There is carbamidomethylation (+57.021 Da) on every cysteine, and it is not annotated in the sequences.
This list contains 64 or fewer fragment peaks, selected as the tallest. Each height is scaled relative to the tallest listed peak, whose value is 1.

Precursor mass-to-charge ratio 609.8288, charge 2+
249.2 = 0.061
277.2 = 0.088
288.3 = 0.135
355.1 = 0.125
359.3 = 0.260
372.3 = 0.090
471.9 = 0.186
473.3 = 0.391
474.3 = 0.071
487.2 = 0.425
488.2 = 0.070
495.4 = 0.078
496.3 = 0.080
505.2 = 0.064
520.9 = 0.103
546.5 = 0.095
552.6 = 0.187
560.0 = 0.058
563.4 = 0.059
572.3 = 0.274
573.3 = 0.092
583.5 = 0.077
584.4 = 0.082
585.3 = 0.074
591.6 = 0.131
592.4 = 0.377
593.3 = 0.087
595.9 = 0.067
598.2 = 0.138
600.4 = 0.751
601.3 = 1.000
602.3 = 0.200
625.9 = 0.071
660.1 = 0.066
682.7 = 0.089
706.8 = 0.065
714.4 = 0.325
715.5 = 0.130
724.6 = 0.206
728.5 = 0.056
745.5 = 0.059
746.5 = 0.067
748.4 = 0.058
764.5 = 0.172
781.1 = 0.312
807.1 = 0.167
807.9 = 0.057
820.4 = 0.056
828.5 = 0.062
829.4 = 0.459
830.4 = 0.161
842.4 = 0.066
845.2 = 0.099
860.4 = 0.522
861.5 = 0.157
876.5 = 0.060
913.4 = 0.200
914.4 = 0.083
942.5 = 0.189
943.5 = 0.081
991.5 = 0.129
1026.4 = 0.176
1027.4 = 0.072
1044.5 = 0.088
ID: EFLDIQNAIR 99%
PTMs: none | Theoretical neutral mass: 1217.6404 Da | Precursor mass error: +2.1 ppm | Matched intensity: 54% | Backbone bonds with an ion: 8 of 9 | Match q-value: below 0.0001 | Measured neutral mass: 1217.643 Da | Residues whose order the peaks leave open: E1-F2
Peak assignments: 288.3 y2, 359.3 y3, 473.3 y4, 601.3 y5, 714.4 y6, 829.4 y7, 942.5 y8, 471.9 y8++, 277.2 b2, 505.2 b4, 746.5 b6, 860.4 b7, 1044.5 b9, 584.4 y5-NH3, 372.3 b3-H2O, 487.2 b4-H2O, 728.5 b6-H2O, 842.4 b7-H2O, 913.4 b8-H2O, 249.2 a2, 474.3 y4 13C, 602.3 y5 13C, 715.5 y6 13C, 830.4 y7 13C, 861.5 b7 13C, 914.4 b8-H2O 13C, 943.5 y8 13C

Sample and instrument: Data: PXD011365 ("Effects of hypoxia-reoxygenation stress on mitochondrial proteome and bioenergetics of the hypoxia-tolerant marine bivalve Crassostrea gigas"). The sample was obtained from Magallana gigas. The sample: material: gill mitochondria; extract: phosphoprotein-enriched mitochondrial proteins. Proteins were subjected to digestion with trypsin. Fragment m/z values are accurate only to about 0.5.